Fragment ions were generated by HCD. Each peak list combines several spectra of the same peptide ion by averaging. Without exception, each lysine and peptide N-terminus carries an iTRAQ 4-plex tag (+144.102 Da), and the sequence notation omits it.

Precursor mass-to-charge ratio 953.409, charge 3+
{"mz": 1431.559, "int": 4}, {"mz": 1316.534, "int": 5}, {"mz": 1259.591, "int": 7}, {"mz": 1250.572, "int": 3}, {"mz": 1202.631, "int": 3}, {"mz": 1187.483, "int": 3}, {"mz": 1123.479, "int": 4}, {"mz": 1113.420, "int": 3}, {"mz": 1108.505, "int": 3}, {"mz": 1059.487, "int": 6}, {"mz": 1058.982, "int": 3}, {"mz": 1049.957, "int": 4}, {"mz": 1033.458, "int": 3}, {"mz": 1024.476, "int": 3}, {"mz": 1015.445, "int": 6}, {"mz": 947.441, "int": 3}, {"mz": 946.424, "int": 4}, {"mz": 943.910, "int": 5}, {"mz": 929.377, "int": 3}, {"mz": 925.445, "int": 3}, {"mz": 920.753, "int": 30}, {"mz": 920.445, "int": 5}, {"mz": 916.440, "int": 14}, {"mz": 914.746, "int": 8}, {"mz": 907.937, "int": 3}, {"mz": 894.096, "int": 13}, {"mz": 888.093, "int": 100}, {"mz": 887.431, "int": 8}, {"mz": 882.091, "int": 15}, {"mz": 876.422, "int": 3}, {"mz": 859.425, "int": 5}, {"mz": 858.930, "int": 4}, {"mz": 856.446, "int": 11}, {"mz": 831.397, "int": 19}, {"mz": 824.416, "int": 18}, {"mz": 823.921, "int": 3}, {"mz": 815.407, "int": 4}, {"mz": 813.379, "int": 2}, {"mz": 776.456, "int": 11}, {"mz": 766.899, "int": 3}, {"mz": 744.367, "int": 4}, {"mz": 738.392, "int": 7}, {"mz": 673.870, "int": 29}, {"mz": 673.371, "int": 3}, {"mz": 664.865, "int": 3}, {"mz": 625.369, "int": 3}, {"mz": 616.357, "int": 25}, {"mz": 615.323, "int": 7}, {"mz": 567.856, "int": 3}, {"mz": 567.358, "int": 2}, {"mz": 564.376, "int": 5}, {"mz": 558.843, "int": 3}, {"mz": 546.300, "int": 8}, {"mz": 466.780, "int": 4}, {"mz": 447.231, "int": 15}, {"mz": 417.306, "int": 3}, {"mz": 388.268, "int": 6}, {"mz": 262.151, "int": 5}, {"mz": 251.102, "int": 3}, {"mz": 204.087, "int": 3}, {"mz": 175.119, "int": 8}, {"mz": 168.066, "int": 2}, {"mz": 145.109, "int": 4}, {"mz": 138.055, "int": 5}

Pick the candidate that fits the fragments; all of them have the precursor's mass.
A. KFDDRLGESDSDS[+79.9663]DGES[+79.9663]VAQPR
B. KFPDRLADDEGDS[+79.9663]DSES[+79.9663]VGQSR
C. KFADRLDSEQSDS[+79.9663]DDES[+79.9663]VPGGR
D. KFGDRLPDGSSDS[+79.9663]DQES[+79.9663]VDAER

B
The matched b and y ions number 3 for A, 15 for B, 4 for C and 3 for D.

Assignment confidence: 99%
Peaks accounted for: 145.109 = cleaved tag | 175.119 = y1 | 262.151 = y2 | 417.306 = b1 | 447.231 = y4 | 466.780 = b5++ | 546.300 = y5 | 558.843 = b7++ | 564.376 = b2 | 615.323 = y6-H3PO4 | 616.357 = b8++ | 664.865 = b9-H2O++ | 673.870 = b9++ | 738.392 = b10++ | 744.367 = y7-H3PO4 | 766.899 = b11++ | 776.456 = b4 | 815.407 = b12-H2O++ | 824.416 = b12++ | 831.397 = y8-H3PO4 | 858.930 = b13-H3PO4++ | 859.425 = b13-H3PO4++ iso1 | 916.440 = b14-H3PO4++ | 920.753 = parent-H3PO4+++ | 929.377 = y8 | 946.424 = y9-H3PO4 | 947.441 = y9-H3PO4 iso1 | 1024.476 = b16-H3PO4++ | 1113.420 = y10-H3PO4